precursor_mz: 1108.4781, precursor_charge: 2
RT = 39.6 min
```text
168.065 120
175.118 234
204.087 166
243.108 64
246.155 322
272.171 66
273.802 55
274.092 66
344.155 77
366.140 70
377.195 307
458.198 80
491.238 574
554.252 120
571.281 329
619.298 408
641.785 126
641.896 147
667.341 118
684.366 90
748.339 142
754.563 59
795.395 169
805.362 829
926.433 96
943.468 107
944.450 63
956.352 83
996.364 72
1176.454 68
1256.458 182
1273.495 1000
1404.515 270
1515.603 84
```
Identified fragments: 175.118 y1 +R, 246.155 y2 +A, 377.195 y3 +M, 491.238 y4 +N, 619.298 y5 +Q, 748.339 y6 +E, 805.362 y7 +G, 956.352 y8 +C[+47.9847], 1273.495 y11 +PYG, 1404.515 y12 +M, 344.155 b3 +NTQ, 458.198 b4 +N, 571.281 b5 +L, 684.366 b6 +L, 943.468 b8 +QM, 1256.458 y11-NH3, 554.252 b5-NH3, 667.341 b6-NH3, 795.395 b7-NH3, 926.433 b8-NH3, 243.108 int(QN)
Proposed peptides:
- NTQNLLQMPYGC[+47.9847]GEQNMAR, 0.90
PTMs: trioxidation on C12 | Chemical formula: C88H142N28O33S3 | Share of listed intensity explained: 83% | Protein match: Alpha-2-macroglobulin (A2M, Q7SIH1) | Residues: 998-1016 | Observed mass: 2214.942 Da | Residues whose order the peaks leave open: N1-Q3, P9-G11

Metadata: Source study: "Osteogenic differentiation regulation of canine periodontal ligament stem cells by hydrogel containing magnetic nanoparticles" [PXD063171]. The material is from Canis lupus lupus. Sample details: material: periodontal ligament stem cells. Peptides were generated by digestion with trypsin. The instrument used was Q Exactive.